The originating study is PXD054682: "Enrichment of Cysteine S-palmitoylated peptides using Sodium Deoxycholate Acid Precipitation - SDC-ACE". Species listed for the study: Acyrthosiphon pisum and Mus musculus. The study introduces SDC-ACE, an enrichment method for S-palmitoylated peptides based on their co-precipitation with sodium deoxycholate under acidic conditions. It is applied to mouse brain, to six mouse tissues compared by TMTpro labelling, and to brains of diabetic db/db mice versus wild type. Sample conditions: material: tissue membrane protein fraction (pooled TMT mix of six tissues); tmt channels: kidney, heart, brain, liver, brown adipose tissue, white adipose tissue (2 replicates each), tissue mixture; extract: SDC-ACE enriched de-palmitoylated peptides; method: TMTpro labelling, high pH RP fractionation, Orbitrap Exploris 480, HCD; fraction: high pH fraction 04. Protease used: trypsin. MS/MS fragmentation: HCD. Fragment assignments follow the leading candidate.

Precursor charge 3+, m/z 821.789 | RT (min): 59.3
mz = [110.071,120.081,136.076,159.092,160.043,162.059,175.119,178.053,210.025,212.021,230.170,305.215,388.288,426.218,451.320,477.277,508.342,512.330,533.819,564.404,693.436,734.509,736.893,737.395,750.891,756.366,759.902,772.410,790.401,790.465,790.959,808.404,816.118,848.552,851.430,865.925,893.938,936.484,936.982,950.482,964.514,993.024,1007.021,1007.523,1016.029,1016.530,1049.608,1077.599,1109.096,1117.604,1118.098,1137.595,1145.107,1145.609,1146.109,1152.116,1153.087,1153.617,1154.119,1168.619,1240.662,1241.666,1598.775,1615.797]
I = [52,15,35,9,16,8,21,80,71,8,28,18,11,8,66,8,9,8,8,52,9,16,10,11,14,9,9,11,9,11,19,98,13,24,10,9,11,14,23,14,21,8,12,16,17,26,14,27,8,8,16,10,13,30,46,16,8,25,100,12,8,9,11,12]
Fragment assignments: 451.320 y1+ | 564.404 y2+ | 734.509 y4+ | 848.552 y5+ | 750.891 b12++ | 1615.797 b13+ | 808.404 b13++ | 893.938 b15++ | 950.482 b16++ | 1007.021 b17++ | 851.430 b7-NH3+ | 426.218 b7-NH3++ | 964.514 b8-NH3+ | 1077.599 b9-NH3+ | 1240.662 b10-NH3+ | 1598.775 b13-NH3+ | 816.118 prec-NH3+++ | 136.076 immonium Y | 305.215 tag ion | 1007.523 b17++ M+1 | 1241.666 b10-NH3+ M+1
Sequence: IQRRGPC[Carbamidomethyl]IIYNEDNGIIK[TMTpro] [highly likely]
Modifications: carbamidomethylation on C7 and a TMTpro tag on K18 | Calculated mass: 2462.3389 Da | Explained intensity: 37% | Cleavages seen: 6 of 17 | Organism: Mus musculus | Measured neutral mass: 2462.345 Da